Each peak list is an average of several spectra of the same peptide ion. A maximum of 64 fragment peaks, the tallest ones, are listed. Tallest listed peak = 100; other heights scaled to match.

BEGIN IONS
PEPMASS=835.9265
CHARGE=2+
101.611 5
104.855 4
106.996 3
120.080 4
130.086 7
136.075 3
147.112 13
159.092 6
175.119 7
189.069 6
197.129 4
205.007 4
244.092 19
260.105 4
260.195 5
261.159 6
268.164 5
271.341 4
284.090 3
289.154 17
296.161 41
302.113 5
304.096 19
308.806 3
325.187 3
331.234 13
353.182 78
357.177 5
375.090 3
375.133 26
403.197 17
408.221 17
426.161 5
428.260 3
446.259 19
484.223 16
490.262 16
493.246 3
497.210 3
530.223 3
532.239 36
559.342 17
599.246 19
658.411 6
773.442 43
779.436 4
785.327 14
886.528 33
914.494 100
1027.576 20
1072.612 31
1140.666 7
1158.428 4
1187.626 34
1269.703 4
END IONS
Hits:
- Q(pyro)LAGMDWIDVLDALK (confident, 99%)
Elemental formula: C76H119N17O23S | Bond coverage: 12 of 14 | Protein: Hydrogenase-1 large chain (hyaB, P0ACD8) | Location: 125-139
Fragment ions:
353.18 → b4
773.44 → y7
296.16 → b3
1187.63 → y10
886.53 → y8
1072.61 → y9
375.13 → internal AGMD
446.26 → y4
599.25 → b6
304.10 → internal GMD
559.34 → y5
484.22 → b5
785.33 → b7
331.23 → y3
147.11 → y1
130.09 → y1-NH3
658.41 → y6
159.09 → imm(W)
189.07 → internal GM
268.16 → a3
302.11 → internal DW
260.20 → y2
260.11 → internal AGM
197.13 → a2
530.22 → internal DWID
325.19 → a4

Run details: Species of origin: Escherichia coli. Ions fragmented via HCD.